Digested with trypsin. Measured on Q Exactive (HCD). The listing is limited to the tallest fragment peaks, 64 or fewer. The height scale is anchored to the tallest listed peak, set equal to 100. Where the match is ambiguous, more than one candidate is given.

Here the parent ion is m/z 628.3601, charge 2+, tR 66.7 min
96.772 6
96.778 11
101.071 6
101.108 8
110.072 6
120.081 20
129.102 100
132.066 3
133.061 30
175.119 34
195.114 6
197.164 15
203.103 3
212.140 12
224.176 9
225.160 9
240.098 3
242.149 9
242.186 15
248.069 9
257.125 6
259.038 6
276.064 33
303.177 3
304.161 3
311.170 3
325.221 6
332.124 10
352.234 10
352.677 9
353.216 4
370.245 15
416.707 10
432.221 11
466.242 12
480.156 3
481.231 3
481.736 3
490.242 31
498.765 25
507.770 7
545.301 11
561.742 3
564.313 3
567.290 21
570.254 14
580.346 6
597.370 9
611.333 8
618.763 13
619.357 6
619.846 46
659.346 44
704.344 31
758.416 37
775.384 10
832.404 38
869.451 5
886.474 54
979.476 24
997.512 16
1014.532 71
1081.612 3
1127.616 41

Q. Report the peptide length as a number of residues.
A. Its length is 10 residues.

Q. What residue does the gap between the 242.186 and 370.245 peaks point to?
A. It works out to 128.059, which fits glutamine (Q) (residue mass 128.059).

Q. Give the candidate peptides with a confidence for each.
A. KLQQVNLQER
Conf.: confident

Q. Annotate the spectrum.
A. 1014.532 [y_8], 886.474 [y_7], 619.846 [precursor-NH3++], 659.346 [y_5], 1127.616 [y_9], 758.416 [y_6], 175.119 [y_1], 498.765 [y_8-H2O++], 997.512 [y_8-NH3], 242.186 [b_2], 370.245 [b_3], 432.221 [y_3], 545.301 [y_4], 352.234 [b_3-H2O], 224.176 [b_2-H2O], 225.160 [b_2-NH3], 242.149 [int(LQ)], 597.370 [b_5], 101.108 [a_1], 507.770 [y_8++], 101.071 [immonium Q], 580.346 [b_5-NH3], 257.125 [int(QQ)], 619.357 [precursor-H2O++], 869.451 [y_7-NH3], 353.216 [b_3-NH3], 304.161 [y_2], 564.313 [y_9++]

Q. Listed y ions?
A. y1, y2, y3, y4, y5, y6, y7, y8 and y9.